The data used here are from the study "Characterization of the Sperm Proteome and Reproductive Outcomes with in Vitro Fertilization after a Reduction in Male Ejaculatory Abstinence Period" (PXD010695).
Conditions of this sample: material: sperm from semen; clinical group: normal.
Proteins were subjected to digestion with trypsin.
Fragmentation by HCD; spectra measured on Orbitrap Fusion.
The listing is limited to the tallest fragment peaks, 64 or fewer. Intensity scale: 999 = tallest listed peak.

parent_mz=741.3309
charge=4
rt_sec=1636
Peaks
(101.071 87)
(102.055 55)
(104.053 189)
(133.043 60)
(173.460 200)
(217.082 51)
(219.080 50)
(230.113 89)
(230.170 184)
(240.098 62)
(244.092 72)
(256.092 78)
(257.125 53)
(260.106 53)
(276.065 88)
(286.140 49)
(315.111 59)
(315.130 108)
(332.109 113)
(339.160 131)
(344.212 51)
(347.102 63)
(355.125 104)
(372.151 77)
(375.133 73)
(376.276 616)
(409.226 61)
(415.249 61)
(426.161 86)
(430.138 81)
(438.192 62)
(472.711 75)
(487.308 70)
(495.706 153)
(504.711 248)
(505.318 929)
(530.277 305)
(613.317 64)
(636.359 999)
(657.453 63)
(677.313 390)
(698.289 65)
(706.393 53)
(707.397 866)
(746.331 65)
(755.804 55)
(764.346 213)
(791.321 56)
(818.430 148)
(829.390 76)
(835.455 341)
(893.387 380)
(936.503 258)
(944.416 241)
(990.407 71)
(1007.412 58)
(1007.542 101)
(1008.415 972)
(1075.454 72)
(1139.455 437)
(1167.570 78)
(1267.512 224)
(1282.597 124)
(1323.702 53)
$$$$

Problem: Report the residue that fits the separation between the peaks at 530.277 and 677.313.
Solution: Observed 147.036, residue mass 147.035, matched to methionine (M) with oxidation.

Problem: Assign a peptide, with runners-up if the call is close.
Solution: (tmt)-NADM(ox)SEDMQQDAVDC(cam)ATQAMEK(tmt) (confidence 0.99)

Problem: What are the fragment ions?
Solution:
376.276 y1
505.318 y2
636.359 y3
707.397 y4
835.455 y5
936.503 y6
1007.542 y7
1167.570 y8
1282.597 y9
344.212 b1
415.249 b2
530.277 b3
677.313 b4
764.346 b5
893.387 b6
1008.415 b7
1139.455 b8
1267.512 b9
487.308 y2-H2O
818.430 y5-NH3
409.226 y5-H2O²⁺
613.317 b4-CH4SO
746.331 b5-H2O
829.390 b6-CH4SO
944.416 b7-CH4SO
990.407 b7-H2O
1075.454 b8-CH4SO
217.082 int(SE)
230.113 int(TQ)
244.092 int(QD)
257.125 int(QQ)
260.106 int(MQ)
276.065 int(DC(cam))
286.140 int(DAV)
315.130 int(QDA)
332.109 int(SED)
347.102 int(DC(cam)A)
372.151 int(QQD)
375.133 int(DMQ)
101.071 immonium Q
102.055 immonium E
104.053 immonium M
133.043 immonium C(cam)
230.170 tag ion

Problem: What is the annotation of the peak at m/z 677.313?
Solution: Peak m/z 677.313 -> b4: the first 4 residues (NADM), charge 1+.

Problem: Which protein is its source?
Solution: Dynein light chain 2, cytoplasmic (DYNLL2, Q96FJ2), residues 10 to 31.

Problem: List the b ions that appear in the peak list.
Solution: b1, b2, b3, b4, b5, b6, b7, b8 and b9.